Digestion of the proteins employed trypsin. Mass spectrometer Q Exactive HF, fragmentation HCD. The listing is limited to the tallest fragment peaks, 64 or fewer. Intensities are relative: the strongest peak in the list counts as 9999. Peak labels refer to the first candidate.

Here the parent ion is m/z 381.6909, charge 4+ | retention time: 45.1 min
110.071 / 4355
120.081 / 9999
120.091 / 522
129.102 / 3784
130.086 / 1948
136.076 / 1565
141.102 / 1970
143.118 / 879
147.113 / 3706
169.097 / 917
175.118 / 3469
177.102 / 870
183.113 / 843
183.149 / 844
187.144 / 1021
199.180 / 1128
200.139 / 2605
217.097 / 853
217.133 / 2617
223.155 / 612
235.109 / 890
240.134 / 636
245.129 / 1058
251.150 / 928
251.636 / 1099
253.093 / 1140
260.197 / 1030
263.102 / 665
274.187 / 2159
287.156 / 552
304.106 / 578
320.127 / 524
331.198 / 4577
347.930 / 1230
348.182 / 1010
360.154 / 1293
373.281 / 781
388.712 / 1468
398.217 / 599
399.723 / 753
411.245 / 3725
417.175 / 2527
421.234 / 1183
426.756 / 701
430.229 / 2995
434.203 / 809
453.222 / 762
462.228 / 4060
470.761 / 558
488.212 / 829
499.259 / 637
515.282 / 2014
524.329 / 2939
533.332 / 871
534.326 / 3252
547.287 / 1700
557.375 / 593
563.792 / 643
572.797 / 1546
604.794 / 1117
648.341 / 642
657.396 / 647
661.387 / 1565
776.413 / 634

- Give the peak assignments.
  175.118 → y1 +R
274.187 → y2 +V
411.245 → y3 +H
524.329 → y4 +L
661.387 → y5 +H
331.198 → y5++
776.413 → y6 +D
388.712 → y6++
462.228 → y7++ +M[+15.9949]
604.794 → y10++ +DGI
169.097 → b2 +AP
488.212 → b5 +FDG
430.229 → y7-CH4SO++
453.222 → y7-H2O++
572.797 → y10-CH4SO++
141.102 → a2
217.133 → PF-CO internal
223.155 → HL-CO internal
235.109 → FD-CO internal
245.129 → PF internal
251.150 → HL internal
253.093 → DH internal
263.102 → FD internal
360.154 → PFD internal
417.175 → PFDG internal
110.071 → imm. H
120.081 → imm. F

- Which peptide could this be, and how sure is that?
  - APFDGIM[+15.9949]DHLHVR (0.99)

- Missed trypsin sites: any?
  Missed cleavages: none.